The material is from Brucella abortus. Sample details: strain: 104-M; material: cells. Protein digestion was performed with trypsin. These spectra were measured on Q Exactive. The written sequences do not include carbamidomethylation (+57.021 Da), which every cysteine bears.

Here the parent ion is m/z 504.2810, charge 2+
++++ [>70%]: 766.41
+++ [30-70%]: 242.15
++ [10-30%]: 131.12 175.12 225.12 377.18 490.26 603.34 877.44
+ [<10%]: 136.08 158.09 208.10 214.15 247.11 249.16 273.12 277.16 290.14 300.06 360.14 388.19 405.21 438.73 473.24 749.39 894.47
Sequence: LQYLLSDR 99%
Elemental formula: C45H74N12O14 | Error: +2.7 ppm | Bond coverage: 7 of 7 | Source protein: Chaperone protein ClpB (clpB, Q57B27) | Measured neutral mass: 1006.547 Da
Fragment annotation: Y immonium = 136.08, y(1)-17 = 158.09, y(1) = 175.12, a(2) = 214.15, b(2)-17 = 225.12, b(2) = 242.15, internal YL-28 = 249.16, y(2)-17 = 273.12, internal YL = 277.16, y(2) = 290.14, y(3) = 377.18, b(3)-17 = 388.19, b(3) = 405.21, y(7)-18^2+ = 438.73, y(4)-17 = 473.24, y(4) = 490.26, y(5) = 603.34, y(6)-17 = 749.39, y(6) = 766.41, y(7)-17 = 877.44, y(7) = 894.47